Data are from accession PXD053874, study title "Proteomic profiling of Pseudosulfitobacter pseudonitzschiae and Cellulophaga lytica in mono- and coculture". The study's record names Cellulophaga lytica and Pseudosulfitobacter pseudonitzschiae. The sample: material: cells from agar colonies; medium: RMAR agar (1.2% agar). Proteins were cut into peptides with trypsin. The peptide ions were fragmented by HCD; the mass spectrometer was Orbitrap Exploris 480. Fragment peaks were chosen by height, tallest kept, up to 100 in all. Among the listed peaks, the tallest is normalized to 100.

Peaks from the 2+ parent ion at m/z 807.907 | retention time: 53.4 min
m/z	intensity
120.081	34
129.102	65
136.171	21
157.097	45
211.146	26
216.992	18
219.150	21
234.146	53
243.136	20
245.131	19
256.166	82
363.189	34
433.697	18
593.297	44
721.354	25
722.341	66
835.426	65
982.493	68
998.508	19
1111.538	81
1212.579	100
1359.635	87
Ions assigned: y10 at 1212.58, b3 at 256.17, y9 at 1111.54, y8 at 982.49, y6 at 722.34, a2 at 129.10, y7 at 835.43, y2 at 234.15, b2 at 157.10, y5 at 593.30, imm. F at 120.08, y3 at 363.19, y12-NH3²⁺ at 721.35, internal-LE at 243.14
Proposed peptide: GVVFTEFLEMVESK, confident, 99%
PTMs: none
Elemental formula: C74H115N15O23S
Monoisotopic mass: 1613.8011 Da
Matched intensity: 77%
Bond coverage: 10 of 13
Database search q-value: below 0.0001
Protein: Heme NO binding domain protein (Celly_1240, F0RGN9)
Location: 3-16
Neutral mass: 1613.799 Da
Residues whose order the peaks leave open: G1-V2, M10-V11, S13-K14